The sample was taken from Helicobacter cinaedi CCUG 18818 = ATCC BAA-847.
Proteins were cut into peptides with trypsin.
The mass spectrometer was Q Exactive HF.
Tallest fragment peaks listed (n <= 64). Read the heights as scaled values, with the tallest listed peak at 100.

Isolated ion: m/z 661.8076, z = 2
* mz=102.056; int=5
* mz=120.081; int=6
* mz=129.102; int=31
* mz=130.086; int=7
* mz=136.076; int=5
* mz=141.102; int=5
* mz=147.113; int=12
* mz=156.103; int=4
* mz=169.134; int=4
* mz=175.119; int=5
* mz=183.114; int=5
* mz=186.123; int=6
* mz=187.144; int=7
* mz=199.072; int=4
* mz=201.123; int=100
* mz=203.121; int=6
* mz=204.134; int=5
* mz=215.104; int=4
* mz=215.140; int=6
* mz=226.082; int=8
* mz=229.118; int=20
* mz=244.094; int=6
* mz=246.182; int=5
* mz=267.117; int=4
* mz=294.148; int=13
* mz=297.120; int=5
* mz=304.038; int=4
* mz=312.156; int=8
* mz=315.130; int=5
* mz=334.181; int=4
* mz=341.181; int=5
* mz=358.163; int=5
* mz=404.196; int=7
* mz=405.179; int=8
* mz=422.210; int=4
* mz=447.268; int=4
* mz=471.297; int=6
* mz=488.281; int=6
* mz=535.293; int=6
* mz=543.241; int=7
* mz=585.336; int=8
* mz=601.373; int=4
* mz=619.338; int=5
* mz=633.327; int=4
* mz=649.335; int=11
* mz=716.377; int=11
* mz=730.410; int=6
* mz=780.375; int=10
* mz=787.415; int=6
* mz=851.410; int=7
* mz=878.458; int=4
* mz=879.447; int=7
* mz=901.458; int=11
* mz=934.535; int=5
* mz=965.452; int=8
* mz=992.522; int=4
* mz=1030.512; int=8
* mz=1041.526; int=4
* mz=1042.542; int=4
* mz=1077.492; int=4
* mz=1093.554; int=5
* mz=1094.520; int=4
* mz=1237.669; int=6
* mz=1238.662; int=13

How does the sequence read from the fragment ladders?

For precursor m/z 661.8076 and charge 2+: neutral mass 1321.601 Da.

Starting from water plus a proton (19.018), the y series reads from the C-terminus:
y1 147.113: +128.095 = K
y2 294.148: +147.035 = M(+15.99)
y3 422.210: +128.062 = Q
y4 535.293: +113.083 = L/I
y5 649.335: +114.042 = N
y6 780.375: +131.040 = M
y7 851.410: +71.035 = A
y8 965.452: +114.042 = N
Gap from the last y ion to MH+: 357.16 = residues left unassigned

For the b series, read from the N-terminus and start from a proton (1.007):
b2 229.118: +228.111 = a gap, perhaps D + L/I, or E + V, or M + P
b3 358.163: +129.045 = E
b5 543.241: +185.078 = a gap, perhaps A + N, or G + Q

The steps fix (228.111 Da)ENAMNLQM[Oxidation]K, where a mass stands for residues that they leave open. Read L as L or I.

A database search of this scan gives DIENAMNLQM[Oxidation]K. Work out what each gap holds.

DI weighs 228.111, for the gap of 228.111.
Whole peptide: calculated 1321.601 Da, measured 1321.601.

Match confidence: high
Labelled peaks: [(102.06, "immonium E"), (129.10, "y1-H2O"), (130.09, "y1-NH3"), (147.11, "y1"), (201.12, "a2"), (226.08, "internal EN-H2O"), (229.12, "b2"), (244.09, "internal EN"), (294.15, "y2"), (297.12, "internal ENA-H2O"), (315.13, "internal ENA"), (358.16, "b3"), (404.20, "y3-H2O"), (405.18, "y3-NH3"), (422.21, "y3"), (535.29, "y4"), (543.24, "b5"), (585.34, "y5-CH4SO"), (649.34, "y5"), (716.38, "y6-CH4SO"), (780.38, "y6"), (787.42, "y7-CH4SO"), (851.41, "y7"), (901.46, "y8-CH4SO"), (965.45, "y8")]